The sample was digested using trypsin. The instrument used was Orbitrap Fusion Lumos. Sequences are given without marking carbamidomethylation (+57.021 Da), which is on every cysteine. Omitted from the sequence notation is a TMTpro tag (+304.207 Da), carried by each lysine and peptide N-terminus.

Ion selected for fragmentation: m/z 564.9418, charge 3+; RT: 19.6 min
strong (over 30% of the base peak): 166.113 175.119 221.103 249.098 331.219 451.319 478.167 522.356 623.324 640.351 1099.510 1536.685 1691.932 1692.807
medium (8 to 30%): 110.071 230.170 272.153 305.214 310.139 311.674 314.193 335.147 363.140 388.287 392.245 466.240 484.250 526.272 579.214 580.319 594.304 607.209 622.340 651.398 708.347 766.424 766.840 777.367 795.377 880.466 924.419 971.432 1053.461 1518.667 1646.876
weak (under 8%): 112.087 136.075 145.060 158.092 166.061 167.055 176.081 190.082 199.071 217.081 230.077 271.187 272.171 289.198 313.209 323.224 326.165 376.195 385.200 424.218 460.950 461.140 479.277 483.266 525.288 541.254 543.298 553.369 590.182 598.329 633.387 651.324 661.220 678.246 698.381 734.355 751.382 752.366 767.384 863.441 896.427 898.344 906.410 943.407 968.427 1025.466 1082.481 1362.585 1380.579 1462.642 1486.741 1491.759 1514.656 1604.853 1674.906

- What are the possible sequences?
  SSDGGSEEPPDRR
Estimated confidence: 99%

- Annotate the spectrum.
  640.351 -> y(5), 1099.510 -> y(10), 623.324 -> y(5)-NH3, 175.119 -> y(1), 166.113 -> y(2)++, 1692.807 -> parent, 331.219 -> y(2), 594.304 -> b(3), 708.347 -> b(5), 924.419 -> b(7), 1053.461 -> b(8), 795.377 -> b(6), 622.340 -> y(5)-H2O, 777.367 -> b(6)-H2O, 466.240 -> internal PPDR, 311.674 -> y(5)-H2O++, 526.272 -> y(4)-NH3, 314.193 -> y(2)-NH3, 310.139 -> internal PPD, 305.214 -> whole tag, 272.153 -> y(4)++, 392.245 -> b(1), 1025.466 -> y(9)-NH3, 525.288 -> y(4)-H2O, 313.209 -> y(2)-H2O, 376.195 -> y(6)-H2O++, 651.324 -> b(4), 906.410 -> b(7)-H2O, 385.200 -> y(6)++, 479.277 -> b(2), 158.092 -> y(1)-NH3, 1362.585 -> b(11), 543.298 -> y(4), 896.427 -> a(7), 199.071 -> internal SE-H2O, 230.077 -> internal DGG, 217.081 -> internal SE, 112.087 -> immonium R-NH3, 541.254 -> y(10)-H2O++, 752.366 -> y(6)-NH3, 145.060 -> internal GS, 751.382 -> y(6)-H2O, 1082.481 -> y(10)-NH3, 767.384 -> a(6)

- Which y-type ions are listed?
  y1, y2, y4, y5, y6 and y10.

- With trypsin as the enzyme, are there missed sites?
  n = 1; after R12.

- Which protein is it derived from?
  Protein TANC2 (Tanc2, A2A690), residues 21 to 33.

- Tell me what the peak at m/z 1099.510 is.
  m/z 1099.510 corresponds to y(10), i.e. the last 10 residues (GGSEEPPDRR), charge 1+.